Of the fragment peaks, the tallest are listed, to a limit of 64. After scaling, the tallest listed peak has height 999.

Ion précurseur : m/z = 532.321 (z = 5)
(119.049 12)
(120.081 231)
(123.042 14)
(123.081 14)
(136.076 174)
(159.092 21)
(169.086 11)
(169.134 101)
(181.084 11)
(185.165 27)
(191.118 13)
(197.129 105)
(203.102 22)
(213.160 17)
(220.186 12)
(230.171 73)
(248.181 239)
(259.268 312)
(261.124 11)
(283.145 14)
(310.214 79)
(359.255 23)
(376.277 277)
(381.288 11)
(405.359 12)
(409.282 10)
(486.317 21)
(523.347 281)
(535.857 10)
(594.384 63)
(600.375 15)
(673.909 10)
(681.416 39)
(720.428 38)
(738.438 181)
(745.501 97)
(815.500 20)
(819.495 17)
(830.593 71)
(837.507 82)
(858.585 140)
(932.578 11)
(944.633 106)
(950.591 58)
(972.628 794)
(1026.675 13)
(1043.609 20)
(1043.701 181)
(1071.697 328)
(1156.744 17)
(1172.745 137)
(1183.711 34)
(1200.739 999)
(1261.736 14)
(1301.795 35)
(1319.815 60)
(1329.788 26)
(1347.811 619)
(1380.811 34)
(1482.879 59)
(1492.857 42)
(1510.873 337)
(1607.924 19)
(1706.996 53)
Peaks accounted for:
1200.739  b7
972.628  b5
1347.811  b8
1510.873  b9
1071.697  b6
523.347  y2
376.277  y1
120.081  Imm-F
1043.701  a6
738.438  y5
136.076  Imm-Y
858.585  b4
1172.745  a7
944.633  a5
197.129  int(PV)
169.134  int(PV-28)
745.501  b3
837.507  y6
310.214  int(PVL)
230.171  whole tag
830.593  a4
594.384  y3
1319.815  a8
1482.879  a9
950.591  y7
1706.996  b11
1492.857  b9-18
681.416  y4
720.428  y5-18
1183.711  b7-17
185.165  int(VL-28)
1329.788  b8-18
359.255  y1-17
1607.924  b10
819.495  y6-18
213.160  int(VL)
261.124  int(YP)
932.578  y7-18
409.282  int(PVLV)
Peptide: [TMT6plex]-K[TMT6plex]GTLNVEFYPVLVGSAFK[TMT6plex] picked at isotope +1 (firm, 99%)
Formula: C118[13C]12H205N24[15N]3O31
Bonds covered: 15 of 17
Protein match: Elongation factor G (fusA, P80868)
Protein's organism: Bacillus subtilis
Neutral mass: 2656.569 Da (M+1 peak)
Residues whose order the peaks leave open: K1-T3

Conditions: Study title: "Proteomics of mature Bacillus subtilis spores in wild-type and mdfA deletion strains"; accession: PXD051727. The origin of the sample is Bacillus subtilis PY79. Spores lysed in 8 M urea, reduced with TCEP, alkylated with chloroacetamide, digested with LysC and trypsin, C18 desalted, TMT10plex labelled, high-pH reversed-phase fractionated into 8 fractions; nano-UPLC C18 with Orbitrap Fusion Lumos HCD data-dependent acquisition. Recorded for this sample: strain: PY79; material: mature spores; extract: high pH reversed-phase peptide fraction; fraction: 8. Protein digestion was performed with trypsin.